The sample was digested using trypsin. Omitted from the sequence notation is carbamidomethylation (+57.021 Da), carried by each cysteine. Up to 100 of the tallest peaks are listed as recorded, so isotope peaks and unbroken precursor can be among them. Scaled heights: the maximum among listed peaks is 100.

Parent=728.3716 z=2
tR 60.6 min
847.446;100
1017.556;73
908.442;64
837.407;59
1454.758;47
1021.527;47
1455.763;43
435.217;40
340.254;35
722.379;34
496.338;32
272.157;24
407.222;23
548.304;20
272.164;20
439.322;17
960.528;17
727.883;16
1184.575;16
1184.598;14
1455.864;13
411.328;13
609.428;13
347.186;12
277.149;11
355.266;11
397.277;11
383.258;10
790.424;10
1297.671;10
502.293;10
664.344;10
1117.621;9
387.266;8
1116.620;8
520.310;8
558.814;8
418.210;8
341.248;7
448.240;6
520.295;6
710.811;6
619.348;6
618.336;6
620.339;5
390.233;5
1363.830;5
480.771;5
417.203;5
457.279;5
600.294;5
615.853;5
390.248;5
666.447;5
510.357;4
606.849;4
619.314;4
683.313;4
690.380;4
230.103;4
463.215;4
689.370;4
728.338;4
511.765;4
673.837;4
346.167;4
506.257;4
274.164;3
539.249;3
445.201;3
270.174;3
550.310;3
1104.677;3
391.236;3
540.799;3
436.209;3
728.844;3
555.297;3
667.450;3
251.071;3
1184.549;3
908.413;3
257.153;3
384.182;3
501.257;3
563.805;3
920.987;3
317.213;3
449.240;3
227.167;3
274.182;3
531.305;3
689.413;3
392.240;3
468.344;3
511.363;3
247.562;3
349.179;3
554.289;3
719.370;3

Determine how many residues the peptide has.
The peptide is 13 residues long.

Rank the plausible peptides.
SALYLADGYDLVR
Chance of being right: 99%

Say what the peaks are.
b3 (272.157), y2 (274.182), y3 (387.266), b4-H2O (417.203), b4 (435.217), int YLAD (463.215), y4 (502.293), a5 (520.310), b5 (548.304), b6 (619.348), precursor-H2O++ (719.370), y6 (722.379), y7 (837.407), y8 (908.442), y9 (1021.527), y10 (1184.598), y11 (1297.671)
Likely interfering peptide: ILLVGIGTAAVTAEK (2+), giving b4 (439.322), y4 (448.240), b6 (609.428), b7 (666.447), y8 (790.424), y9 (847.446), y10 (960.528), y11 (1017.556), y12 (1116.620)